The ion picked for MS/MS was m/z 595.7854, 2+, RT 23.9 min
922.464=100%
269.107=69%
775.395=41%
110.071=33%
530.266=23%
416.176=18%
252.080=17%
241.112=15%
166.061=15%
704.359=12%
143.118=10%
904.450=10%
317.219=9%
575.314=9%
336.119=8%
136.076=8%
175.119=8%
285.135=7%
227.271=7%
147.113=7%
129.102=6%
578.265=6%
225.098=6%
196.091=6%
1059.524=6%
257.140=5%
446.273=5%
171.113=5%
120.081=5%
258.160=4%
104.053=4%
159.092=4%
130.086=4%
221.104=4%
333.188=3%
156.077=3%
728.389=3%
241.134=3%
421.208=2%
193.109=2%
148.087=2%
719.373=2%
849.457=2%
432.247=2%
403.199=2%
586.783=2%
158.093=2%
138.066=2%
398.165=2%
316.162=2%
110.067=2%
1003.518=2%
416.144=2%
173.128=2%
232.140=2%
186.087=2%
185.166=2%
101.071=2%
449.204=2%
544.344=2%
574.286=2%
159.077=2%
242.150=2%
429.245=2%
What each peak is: y1+ +R (175.119), y2+ +G (232.140), y3+ +T (333.188), y4+ +L (446.273), y5+ +E (575.314), y6+ +E (704.359), y7+ +A (775.395), y8+ +F (922.464), y9+ +H (1059.524), y9++ (530.266), b2+ +MH (269.107), b3+ +F (416.176), y1-NH3+ (158.093), y3-NH3+ (316.162), y4-NH3+ (429.245), y8-H2O+ (904.450), b3-H2O+ (398.165), a2+ (241.112), precursor-H2O++ (586.783), internal-TG (159.077), internal-HF-CO (257.140), internal-HF (285.135), M immonium (104.053), H immonium (110.071), F immonium (120.081)
Rank 1: MHFAEELTGR
Posterior probability: 0.99
Molecular formula: C51H79N15O16S | Calculated mass: 1189.5550 Da | Precursor mass error: +1.1 ppm | Share of listed intensity explained: 69% | Bonds covered: 9 of 9 | Measured neutral mass: 1189.556 Da

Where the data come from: The peptides come from proteins digested with trypsin. Fragmentation mode: HCD.